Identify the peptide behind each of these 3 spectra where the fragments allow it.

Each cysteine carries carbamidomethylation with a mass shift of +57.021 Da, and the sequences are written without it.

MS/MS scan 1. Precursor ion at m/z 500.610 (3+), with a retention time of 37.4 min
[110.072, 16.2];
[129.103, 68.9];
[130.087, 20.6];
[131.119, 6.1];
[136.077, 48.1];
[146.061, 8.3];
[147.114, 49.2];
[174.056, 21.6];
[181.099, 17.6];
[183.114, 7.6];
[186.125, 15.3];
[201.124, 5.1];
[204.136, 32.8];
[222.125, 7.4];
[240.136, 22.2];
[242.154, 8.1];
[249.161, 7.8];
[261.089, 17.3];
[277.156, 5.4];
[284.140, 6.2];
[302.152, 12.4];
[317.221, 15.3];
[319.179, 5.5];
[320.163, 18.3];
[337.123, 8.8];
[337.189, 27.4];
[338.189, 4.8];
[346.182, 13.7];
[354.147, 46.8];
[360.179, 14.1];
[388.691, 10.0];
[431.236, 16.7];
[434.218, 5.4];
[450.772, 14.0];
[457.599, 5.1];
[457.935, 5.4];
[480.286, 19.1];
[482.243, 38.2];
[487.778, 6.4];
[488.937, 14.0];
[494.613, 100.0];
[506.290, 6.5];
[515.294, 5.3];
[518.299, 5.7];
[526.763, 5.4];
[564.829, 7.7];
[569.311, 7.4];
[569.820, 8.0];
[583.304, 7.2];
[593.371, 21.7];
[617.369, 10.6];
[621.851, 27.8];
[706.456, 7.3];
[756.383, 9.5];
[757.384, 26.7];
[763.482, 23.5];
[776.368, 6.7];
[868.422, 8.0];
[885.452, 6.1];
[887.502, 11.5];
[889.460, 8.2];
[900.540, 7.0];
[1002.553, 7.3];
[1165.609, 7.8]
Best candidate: Q[+0.9840]KNVEHGIIYIGK (moderate, 70%); else QKNVEHGIIYIGK isolated at M+1 (very low, 15%); else another sequence or form (very low, 15%)
Deamidation and a 13C precursor both add about 1 Da.
Taxon: Homo sapiens
Fragment matches (top candidate): y1 = 147.11, y2 = 204.14, y3 = 317.22, y4 = 480.29, y5 = 593.37, y6 = 706.46, y7 = 763.48, y8 = 900.54, y8²⁺ = 450.77, y9²⁺ = 515.29, y10²⁺ = 564.83, y11²⁺ = 621.85, y12³⁺ = 457.60, y1-H2O = 129.10, y1-NH3 = 130.09, y2-H2O = 186.13, y9-H2O²⁺ = 506.29, b2-H2O = 240.14, b6-H2O²⁺ = 360.18, b7-H2O = 776.37, b7-H2O²⁺ = 388.69, b8-H2O = 889.46, b9-H2O = 1002.55, b10-H2O = 1165.61, b10-H2O²⁺ = 583.30, prec-H2O³⁺ = 494.61, int IY-CO = 249.16, int IY = 277.16, imm(H) = 110.07, imm(Y) = 136.08, y12³⁺+i = 457.94

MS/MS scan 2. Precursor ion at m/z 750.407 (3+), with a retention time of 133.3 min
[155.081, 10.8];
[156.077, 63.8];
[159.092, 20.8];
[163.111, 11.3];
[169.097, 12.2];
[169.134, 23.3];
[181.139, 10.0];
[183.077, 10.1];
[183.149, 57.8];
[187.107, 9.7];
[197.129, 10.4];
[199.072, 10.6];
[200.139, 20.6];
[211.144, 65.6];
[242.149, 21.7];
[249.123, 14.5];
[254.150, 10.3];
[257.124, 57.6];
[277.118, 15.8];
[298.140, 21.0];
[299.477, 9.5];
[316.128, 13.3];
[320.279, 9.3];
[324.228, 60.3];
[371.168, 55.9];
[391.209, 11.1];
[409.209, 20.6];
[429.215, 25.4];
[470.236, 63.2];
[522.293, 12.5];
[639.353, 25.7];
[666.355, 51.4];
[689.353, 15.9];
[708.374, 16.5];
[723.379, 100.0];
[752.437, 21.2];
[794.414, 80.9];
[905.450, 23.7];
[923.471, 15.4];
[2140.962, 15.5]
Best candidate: VSEPLLWELFLQAGPVVNTH (high, 90%)
Chemical formula: C106H161N25O29; Cleavages seen: 8 of 19; Taxon: Homo sapiens; Stretches of unproven order: V1-S2, E3-Q12, P15-V16
Fragment matches: y1 = 156.08, y2 = 257.12, y3 = 371.17, y4 = 470.24, y6 = 666.36, y7 = 723.38, y8 = 794.41, b2 = 187.11, y9-NH3 = 905.45, y12-H2O²⁺ = 639.35, b2-H2O = 169.10, b3-H2O = 298.14, int GP = 155.08, int PV-CO = 169.13, int PL-CO = 183.15, int PV = 197.13, int PL = 211.14, int LQ = 242.15, int GPV = 254.15, int WE = 316.13, int PLL = 324.23, int LWE = 429.22, int PLLWEL = 752.44, imm(W) = 159.09

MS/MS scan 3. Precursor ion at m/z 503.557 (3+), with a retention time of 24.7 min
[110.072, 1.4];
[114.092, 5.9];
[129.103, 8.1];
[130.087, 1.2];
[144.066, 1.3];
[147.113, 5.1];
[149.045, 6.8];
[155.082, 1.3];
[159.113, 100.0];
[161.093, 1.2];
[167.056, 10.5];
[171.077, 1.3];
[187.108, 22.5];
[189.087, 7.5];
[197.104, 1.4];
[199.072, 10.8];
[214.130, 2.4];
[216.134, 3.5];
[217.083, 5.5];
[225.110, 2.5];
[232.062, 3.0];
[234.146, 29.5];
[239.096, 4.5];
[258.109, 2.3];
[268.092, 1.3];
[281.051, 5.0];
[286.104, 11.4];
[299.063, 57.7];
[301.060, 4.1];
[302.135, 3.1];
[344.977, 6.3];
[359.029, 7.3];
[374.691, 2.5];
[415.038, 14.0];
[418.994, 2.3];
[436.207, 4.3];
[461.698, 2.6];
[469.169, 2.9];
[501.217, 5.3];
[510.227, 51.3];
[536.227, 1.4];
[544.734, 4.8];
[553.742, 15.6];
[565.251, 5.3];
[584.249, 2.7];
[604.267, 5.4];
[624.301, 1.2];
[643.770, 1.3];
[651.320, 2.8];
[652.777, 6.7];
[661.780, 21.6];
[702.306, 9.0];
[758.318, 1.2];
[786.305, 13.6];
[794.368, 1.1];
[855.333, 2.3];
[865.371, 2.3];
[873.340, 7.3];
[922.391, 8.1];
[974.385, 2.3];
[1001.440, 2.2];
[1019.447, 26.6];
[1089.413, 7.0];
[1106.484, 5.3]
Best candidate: SVDTSPGYHESDSK (very high, 99%)
Chemical formula: C62H93N17O27; Cleavages seen: 11 of 13; Taxon: Homo sapiens; Stretches of unproven order: S1-V2, S11-D12
Fragment matches: y1 = 147.11, y2 = 234.15, y4 = 436.21, y5 = 565.25, y6 = 702.31, y7 = 865.37, y8 = 922.39, y8²⁺ = 461.70, y9 = 1019.45, y9²⁺ = 510.23, y10 = 1106.48, y10²⁺ = 553.74, y11²⁺ = 604.27, y12²⁺ = 661.78, b2 = 187.11, b3 = 302.14, y1-H2O = 129.10, y1-NH3 = 130.09, y2-H2O = 216.13, y9-H2O = 1001.44, y9-H2O²⁺ = 501.22, y10-H2O²⁺ = 544.73, y12-H2O²⁺ = 652.78, a2 = 159.11, int PG = 155.08, int TS-CO = 161.09, int TS-H2O = 171.08, int TS = 189.09, int DT-H2O = 199.07, int DT = 217.08, int HESD = 469.17, int PGYHE = 584.25, imm(H) = 110.07

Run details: Sample: Homo sapiens. Fragmentation method: HCD.